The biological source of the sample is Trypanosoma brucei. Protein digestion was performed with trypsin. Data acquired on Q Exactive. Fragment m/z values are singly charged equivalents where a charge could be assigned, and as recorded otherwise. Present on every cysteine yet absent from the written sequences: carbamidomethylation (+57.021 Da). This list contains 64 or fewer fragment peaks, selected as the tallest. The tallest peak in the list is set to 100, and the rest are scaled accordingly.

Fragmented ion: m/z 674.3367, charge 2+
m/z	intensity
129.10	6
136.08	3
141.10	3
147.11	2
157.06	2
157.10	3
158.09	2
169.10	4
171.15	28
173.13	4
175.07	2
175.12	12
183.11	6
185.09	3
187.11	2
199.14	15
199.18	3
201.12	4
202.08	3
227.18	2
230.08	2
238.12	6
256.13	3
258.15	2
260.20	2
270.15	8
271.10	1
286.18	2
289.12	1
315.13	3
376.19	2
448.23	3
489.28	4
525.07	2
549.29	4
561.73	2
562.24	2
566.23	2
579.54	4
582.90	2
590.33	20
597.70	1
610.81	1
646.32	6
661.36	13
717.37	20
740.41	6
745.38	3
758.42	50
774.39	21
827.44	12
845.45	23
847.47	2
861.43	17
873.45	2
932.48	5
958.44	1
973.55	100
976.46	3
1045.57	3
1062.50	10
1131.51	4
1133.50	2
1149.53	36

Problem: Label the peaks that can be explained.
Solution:
158.09 → y1-NH3
171.15 → a2
175.12 → y1
199.14 → b2
270.15 → int PAT
271.10 → int SSN-H2O
286.18 → b3
289.12 → int SSN
448.23 → y3
549.29 → y4
717.37 → y6
774.39 → y7
861.43 → y8
958.44 → y9-NH3
1062.50 → y10
1131.51 → y11-H2O
1149.53 → y11

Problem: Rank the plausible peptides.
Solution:
1) VVSSNSGPATCLR: secure